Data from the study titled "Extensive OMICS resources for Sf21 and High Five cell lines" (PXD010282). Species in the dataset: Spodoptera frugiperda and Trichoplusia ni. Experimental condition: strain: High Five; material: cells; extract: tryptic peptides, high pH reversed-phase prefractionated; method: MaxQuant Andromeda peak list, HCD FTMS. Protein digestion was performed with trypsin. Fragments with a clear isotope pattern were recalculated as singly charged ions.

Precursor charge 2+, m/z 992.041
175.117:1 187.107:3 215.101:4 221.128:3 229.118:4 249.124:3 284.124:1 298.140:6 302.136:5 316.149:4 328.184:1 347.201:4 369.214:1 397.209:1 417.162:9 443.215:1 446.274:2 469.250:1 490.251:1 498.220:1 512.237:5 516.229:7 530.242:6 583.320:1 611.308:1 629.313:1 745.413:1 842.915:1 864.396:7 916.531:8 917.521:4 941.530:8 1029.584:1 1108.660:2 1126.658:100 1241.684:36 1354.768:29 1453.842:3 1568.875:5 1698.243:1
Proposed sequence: IDSVDVLDPLGSNIVVATR [0.99]
Mods: none | Formula: C86H147N23O30 | Explained intensity: 85% | Bond coverage: 11 of 18 | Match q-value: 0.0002 | Order not fixed by the main ion series: I1-D2, P9-L10, G11-V15, A17-T18
Fragment ions:
175.117 1 y(1)
187.107 3 internal SV
215.101 4 internal VD
221.128 3 ?
229.118 4 b(2)
249.124 3 ?
284.124 1 internal DSV-H2O
298.140 6 b(3)-H2O
302.136 5 internal DSV
316.149 4 b(3)
328.184 1 internal DVL
347.201 4 y(3)
369.214 1 ?
397.209 1 b(4)-H2O
417.162 9 internal DSVD
443.215 1 internal DVLD
446.274 2 y(4)
469.250 1 ?
490.251 1 ?
498.220 1 ?
512.237 5 b(5)-H2O
516.229 7 ?
530.242 6 b(5)
583.320 1 ?
611.308 1 b(6)-H2O
629.313 1 b(6)
745.413 1 ?
842.915 1 ?
864.396 7 ?
916.531 8 y(9)
917.521 4 ?
941.530 8 ?
1029.584 1 ?
1108.660 2 y(11)-H2O
1126.658 100 y(11)
1241.684 36 y(12)
1354.768 29 y(13)
1453.842 3 y(14)
1568.875 5 y(15)
1698.243 1 ?